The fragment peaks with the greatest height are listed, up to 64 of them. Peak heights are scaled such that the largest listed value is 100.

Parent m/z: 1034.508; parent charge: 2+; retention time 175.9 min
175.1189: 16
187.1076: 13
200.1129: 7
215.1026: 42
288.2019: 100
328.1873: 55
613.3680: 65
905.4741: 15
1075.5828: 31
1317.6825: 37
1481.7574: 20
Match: DVLMEYGGQGLYEPLDLR
Est. probability: 90%
Also possible: none
Modified residues: none | Calculated monoisotopic mass: 2066.9983 Da | Intensity explained: 93% | Organism: Pseudomonas aeruginosa | Order not shown by the fragments: D1-V2, M4-Y6, G7-Q9, G10-L11, Y12-E13, P14-D16
Annotation:
| m/z | ion |
|---|---|
| 288.2019 | y2 |
| 613.3680 | y5 |
| 328.1873 | b3 |
| 215.1026 | b2 |
| 1317.6825 | y12 |
| 1075.5828 | y9 |
| 175.1189 | y1 |
| 905.4741 | y7 |
| 187.1076 | a2 |

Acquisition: This one is from Pseudomonas aeruginosa PAO1. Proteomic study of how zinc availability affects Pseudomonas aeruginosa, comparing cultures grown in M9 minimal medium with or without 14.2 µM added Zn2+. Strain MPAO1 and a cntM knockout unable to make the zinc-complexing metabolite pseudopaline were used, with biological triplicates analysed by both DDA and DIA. For digestion, trypsin was used. MS instrument: Q Exactive.